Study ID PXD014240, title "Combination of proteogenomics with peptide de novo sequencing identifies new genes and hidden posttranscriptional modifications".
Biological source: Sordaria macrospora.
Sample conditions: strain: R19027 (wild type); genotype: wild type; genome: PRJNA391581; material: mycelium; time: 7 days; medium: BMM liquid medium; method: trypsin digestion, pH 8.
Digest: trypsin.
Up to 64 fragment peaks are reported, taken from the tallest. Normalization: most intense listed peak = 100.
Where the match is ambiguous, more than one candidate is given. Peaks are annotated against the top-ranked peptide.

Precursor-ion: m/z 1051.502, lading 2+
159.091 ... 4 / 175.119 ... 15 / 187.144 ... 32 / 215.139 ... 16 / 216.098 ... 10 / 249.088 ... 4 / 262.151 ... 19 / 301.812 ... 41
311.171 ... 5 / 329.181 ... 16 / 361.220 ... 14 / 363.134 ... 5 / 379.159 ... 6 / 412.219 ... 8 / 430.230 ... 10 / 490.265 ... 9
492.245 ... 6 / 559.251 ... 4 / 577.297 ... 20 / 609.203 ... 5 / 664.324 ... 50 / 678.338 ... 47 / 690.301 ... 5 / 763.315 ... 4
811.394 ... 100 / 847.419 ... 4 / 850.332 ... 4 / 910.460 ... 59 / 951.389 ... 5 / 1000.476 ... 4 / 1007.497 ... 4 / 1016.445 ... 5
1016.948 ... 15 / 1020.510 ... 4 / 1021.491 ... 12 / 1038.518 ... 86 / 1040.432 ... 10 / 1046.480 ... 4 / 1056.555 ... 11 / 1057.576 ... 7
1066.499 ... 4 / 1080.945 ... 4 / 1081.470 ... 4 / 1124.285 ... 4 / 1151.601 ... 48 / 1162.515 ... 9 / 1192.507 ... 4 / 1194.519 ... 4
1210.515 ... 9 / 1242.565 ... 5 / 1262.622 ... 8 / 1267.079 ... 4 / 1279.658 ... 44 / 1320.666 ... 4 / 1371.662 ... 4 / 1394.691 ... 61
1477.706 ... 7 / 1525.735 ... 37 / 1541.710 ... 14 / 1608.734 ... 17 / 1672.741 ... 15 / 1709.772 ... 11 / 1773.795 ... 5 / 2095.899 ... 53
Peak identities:
175.119 → y1 +R
262.151 → y2 +S
361.220 → y3 +V
490.265 → y4 +E
577.297 → y5 +S
664.324 → y6 +S
811.394 → y7 +F
910.460 → y8 +V
1038.518 → y9 +Q
1151.601 → y10 +L
1279.658 → y11 +Q
1394.691 → y12 +D
1525.735 → y13 +M
1672.741 → y14 +M(ox)
1773.795 → y15 +T
215.139 → b2 +TI
329.181 → b3 +N
430.230 → b4 +T
951.389 → b8
1020.510 → y9-H2O
1021.491 → y9-NH3
1262.622 → y11-NH3
311.171 → b3-H2O
412.219 → b4-H2O
559.251 → b5-H2O
690.301 → b6-H2O
1000.476 → b9-CH4SO
187.144 → a2
216.098 → NT internal
249.088 → TM(ox) internal
363.134 → NTM(ox) internal
Best match: TINTM(ox)MDQLQVFSSEVSR (confidence 0.95)
Theoretical neutral mass: 2100.9820 Da
Explained intensity: 69%
Cleavages seen: 16 of 17
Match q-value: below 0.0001
Measured neutral mass: 2100.989 Da
Residues the ladder does not order: T1-I2